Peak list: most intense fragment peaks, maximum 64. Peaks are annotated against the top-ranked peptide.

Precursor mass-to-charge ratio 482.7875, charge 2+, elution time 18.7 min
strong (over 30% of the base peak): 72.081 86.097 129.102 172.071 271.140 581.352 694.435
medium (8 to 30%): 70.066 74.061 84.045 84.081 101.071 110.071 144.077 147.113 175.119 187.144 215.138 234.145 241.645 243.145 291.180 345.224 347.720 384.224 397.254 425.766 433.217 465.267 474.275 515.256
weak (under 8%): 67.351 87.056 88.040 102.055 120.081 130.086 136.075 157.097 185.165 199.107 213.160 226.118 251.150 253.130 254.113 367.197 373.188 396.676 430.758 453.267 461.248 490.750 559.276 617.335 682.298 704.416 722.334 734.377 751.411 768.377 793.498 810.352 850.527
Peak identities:
- 175.119: y1 +R
- 345.224: y3 +GL
- 241.645: y4²⁺ +H
- 581.352: y5 +V
- 291.180: y5²⁺
- 694.435: y6 +I
- 347.720: y6²⁺
- 793.498: y7 +V
- 397.254: y7²⁺
- 850.527: y8 +G
- 425.766: y8²⁺
- 172.071: b2 +NG
- 271.140: b3 +V
- 384.224: b4 +I
- 253.130: b3-H2O
- 254.113: b3-NH3
- 367.197: b4-NH3
- 87.056: a1
- 144.077: a2
- 243.145: a3
- 474.275: parent-NH3²⁺
- 129.102: internal-GV-CO
- 157.097: internal-GV
- 185.165: internal-VI-CO
- 213.160: internal-VI
- 72.081: Imm-V
- 86.097: Imm-L/I
- 110.071: Imm-H
Match: NGVIVHGLR
Posterior probability: 99%
Modifications: none
Precursor mass error: -1.0 ppm
Cleavages seen: 7 of 8
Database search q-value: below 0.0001
Protein: 40S ribosomal protein S12 (NEZAVI_LOCUS9697, A0A9P0HEM0)
Protein positions: 30-38
Taxon: Nezara viridula
Precursor neutral mass: 963.560 Da

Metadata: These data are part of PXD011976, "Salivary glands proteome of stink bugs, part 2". Taxon: Nezara viridula. Experimental condition: material: salivary glands; sex and stage: mature female; extract: soluble protein extract, trypsin digest. Protease for the digest: trypsin. Mass spectrometer: Q Exactive Plus.